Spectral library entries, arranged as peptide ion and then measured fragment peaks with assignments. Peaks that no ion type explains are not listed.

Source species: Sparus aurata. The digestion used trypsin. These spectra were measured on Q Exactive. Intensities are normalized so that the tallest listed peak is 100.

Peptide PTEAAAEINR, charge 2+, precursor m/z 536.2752
84.0449/11 "imm E-H2O"; 86.0970/32 "imm L/I"; 102.0553/15 "imm E"; 143.0814/16 "int AA"; 171.1126/100 "a2"; 175.1188/35 "y1"
181.0970/65 "b2-H2O"; 199.1075/58 "b2"; 201.0868/7 "int EA"; 203.1026/13 "int TE-CO"; 213.0867/8 "int TE-H2O"; 231.0974/20 "int TE"
272.1233/9 "int EAA"; 289.1619/10 "y2"; 302.1347/16 "int TEA"; 310.1393/48 "b3-H2O"; 328.1500/30 "b3"; 399.1871/24 "b4"
402.2451/30 "y3"; 470.2245/10 "b5"; 531.2881/23 "y4"; 602.3246/63 "y5"; 673.3613/55 "y6"; 744.3984/77 "y7"
855.4294/8 "y8-H2O"; 873.4408/62 "y8"; 974.4908/32 "y9"
Confidence: confident, 99%

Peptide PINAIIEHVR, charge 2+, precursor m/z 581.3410
86.0970/82 "imm L/I"; 110.0715/20 "imm H"; 175.1190/20 "y1"; 183.1490/100 "a2"; 211.1443/28 "b2"; 325.1875/33 "b3"
653.3693/27 "y5"; 766.4521/23 "y6"; 837.4962/18 "y7"; 951.5342/35 "y8"
Confidence: confident, 99%